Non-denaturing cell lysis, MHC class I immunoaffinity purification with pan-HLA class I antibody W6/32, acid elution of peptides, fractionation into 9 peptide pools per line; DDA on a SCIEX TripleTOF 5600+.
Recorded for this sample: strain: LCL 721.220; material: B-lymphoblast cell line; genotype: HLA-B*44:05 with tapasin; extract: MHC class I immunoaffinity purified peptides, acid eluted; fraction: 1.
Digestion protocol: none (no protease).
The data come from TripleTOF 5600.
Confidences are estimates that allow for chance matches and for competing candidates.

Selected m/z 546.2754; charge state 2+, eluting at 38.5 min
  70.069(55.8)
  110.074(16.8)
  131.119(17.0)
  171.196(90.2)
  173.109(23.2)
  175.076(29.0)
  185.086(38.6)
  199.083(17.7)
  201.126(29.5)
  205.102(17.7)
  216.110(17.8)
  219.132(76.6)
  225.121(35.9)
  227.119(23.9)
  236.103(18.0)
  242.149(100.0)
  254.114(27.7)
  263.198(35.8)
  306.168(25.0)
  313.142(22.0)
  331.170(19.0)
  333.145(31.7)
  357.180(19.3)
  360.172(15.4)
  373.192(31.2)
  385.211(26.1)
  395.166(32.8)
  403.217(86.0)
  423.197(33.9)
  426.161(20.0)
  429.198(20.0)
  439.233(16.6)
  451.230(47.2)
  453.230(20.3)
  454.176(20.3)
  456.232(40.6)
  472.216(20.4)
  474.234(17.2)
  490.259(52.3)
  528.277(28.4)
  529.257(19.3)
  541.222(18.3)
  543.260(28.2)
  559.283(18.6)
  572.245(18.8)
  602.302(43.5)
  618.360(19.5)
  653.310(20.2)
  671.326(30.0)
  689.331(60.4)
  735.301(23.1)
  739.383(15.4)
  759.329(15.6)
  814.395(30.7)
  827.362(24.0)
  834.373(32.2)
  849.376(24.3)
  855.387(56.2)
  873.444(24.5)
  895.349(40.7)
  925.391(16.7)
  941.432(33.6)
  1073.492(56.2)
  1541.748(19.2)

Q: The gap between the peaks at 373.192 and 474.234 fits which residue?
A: Observed difference: 101.042. Matching residue: threonine (T). Residue mass: 101.048.

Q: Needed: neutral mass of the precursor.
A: It comes to 1090.536 Da, via (m/z − 1.00728) × 2.

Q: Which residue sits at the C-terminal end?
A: Leucine or isoleucine (L/I).

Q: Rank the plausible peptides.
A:
1. IQMTQSPSSL | 99%

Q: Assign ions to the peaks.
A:
ion	m/z
y(2)-18	201.126
y(2)	219.132
b(2)-17	225.121
b(2)	242.149
y(3)	306.168
b(3)	373.192
y(4)-18	385.211
y(4)	403.217
b(4)-18	456.232
b(4)	474.234
y(5)	490.259
b(5)	602.302
b(6)-18	671.326
b(6)	689.331
b(8)-18	855.387

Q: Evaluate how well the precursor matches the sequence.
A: Error in ppm: +3.1 (calculated m/z 546.2737).